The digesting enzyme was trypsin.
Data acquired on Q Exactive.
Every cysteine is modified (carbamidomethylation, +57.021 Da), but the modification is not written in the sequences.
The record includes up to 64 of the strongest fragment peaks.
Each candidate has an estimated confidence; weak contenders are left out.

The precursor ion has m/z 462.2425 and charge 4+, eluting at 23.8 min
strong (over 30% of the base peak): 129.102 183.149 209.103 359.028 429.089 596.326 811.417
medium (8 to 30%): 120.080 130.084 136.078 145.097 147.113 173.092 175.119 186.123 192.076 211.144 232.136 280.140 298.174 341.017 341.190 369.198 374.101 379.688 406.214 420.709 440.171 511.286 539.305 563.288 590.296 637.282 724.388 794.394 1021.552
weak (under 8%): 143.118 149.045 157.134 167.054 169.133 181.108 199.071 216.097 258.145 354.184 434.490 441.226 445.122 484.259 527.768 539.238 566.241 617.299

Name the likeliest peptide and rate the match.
{"AHACVTGKPISQGGIHGR": "99%"}

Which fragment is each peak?
175.119 -> y1; 181.108 -> a2; 209.103 -> b2; 258.145 -> int(VTG); 280.140 -> b3; 298.174 -> int(PIS); 341.190 -> y10^3+; 354.184 -> y7-NH3^2+; 369.198 -> y3; 406.214 -> y8^2+; 440.171 -> b4; 511.286 -> y10^2+; 539.238 -> b5; 539.305 -> y5; 596.326 -> y6; 617.299 -> b12-NH3^2+; 724.388 -> y7; 794.394 -> y8-NH3; 811.417 -> y8; 1021.552 -> y10

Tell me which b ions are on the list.
b2, b3, b4 and b5.

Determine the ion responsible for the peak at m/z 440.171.
mz=440.171; ion=b4; description=the first 4 residues (AHAC), charge 1+

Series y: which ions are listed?
y1, y3, y5, y6, y7, y8 and y10.